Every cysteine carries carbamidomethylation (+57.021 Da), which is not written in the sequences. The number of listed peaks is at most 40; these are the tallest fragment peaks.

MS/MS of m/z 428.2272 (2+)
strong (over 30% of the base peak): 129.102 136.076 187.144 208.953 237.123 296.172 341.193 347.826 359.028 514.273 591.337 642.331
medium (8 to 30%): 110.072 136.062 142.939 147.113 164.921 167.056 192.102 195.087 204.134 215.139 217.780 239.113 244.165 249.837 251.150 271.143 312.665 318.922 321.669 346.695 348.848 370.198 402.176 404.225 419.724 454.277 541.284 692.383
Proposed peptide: YTHLHGK
Match confidence: secure, 99%
Lower-ranked matches: none in contention
Molecular formula: C39H58N12O10
Monoisotopic mass: 854.4399 Da
Error: -0.0 ppm
Matched intensity: 36%
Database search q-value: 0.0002
From protein: Valine--tRNA ligase, mitochondrial (A0A0F7SVW6)
Residues: 375-381
Protein's organism: Phaffia rhodozyma
Assigned peaks:
147.113: y1
204.134: y2
341.193: y3
454.277: y4
591.337: y5
296.172: y5(2+)
692.383: y6
346.695: y6(2+)
402.176: b3
129.102: y1-H2O
237.123: a2
110.072: imm. H
136.076: imm. Y

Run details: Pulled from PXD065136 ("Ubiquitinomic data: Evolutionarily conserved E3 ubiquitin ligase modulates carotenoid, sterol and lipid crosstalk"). The origin of the sample is Phaffia rhodozyma. The study asks how the E3 ubiquitin ligase PTR1 regulates carotenoid, sterol and lipid metabolism in the astaxanthin-producing yeast Xanthophyllomyces dendrorhous. Ubiquitinated peptides from wild-type strain CBS 6938 cells were compared with those from a PTR1-disrupted mutant. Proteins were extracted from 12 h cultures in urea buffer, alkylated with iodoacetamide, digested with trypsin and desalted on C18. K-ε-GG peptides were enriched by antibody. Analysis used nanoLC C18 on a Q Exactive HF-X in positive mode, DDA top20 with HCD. Sample details: strain: CBS 6938; material: cells; time: 12 h culture; extract: K-ε-GG ubiquitin remnant peptide enrichment. The digest was prepared with trypsin. The peptide ions were fragmented by HCD; the mass spectrometer was Q Exactive HF-X.